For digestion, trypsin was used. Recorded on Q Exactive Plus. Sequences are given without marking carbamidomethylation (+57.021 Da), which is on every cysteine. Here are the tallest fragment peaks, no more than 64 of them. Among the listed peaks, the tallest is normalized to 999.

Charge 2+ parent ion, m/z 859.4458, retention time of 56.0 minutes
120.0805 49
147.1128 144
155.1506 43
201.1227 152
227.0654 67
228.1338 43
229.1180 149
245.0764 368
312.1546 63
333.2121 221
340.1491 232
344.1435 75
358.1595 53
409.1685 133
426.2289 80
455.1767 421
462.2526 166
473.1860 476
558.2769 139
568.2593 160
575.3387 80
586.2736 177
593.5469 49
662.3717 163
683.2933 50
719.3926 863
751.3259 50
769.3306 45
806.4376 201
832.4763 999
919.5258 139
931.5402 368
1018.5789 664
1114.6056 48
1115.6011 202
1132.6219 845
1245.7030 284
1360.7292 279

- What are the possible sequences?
  EDLDLNSVLGSLESVK
Assignment confidence: 99%

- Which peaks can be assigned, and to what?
  147.1128 y1
201.1227 int. SL
227.0654 b2-H2O
228.1338 int. LN
229.1180 int. DL
245.0764 b2
333.2121 y3
340.1491 b3-H2O
344.1435 int. DLD
358.1595 b3
455.1767 b4-H2O
462.2526 y4
473.1860 b4
558.2769 a5
568.2593 b5-H2O
575.3387 y5
586.2736 b5
662.3717 y6
683.2933 b6-NH3
719.3926 y7
769.3306 b7-H2O
832.4763 y8
931.5402 y9
1018.5789 y10
1114.6056 y11-H2O
1115.6011 y11-NH3
1132.6219 y11
1245.7030 y12
1360.7292 y13

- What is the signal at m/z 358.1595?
  The peak at m/z 358.1595 is assigned to b3, which represents the first 3 residues (EDL), charge 1+.

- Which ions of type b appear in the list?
  b2, b3, b4 and b5.

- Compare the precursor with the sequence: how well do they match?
  The calculated m/z equals 859.4464; accordingly, the error equals -0.6 ppm.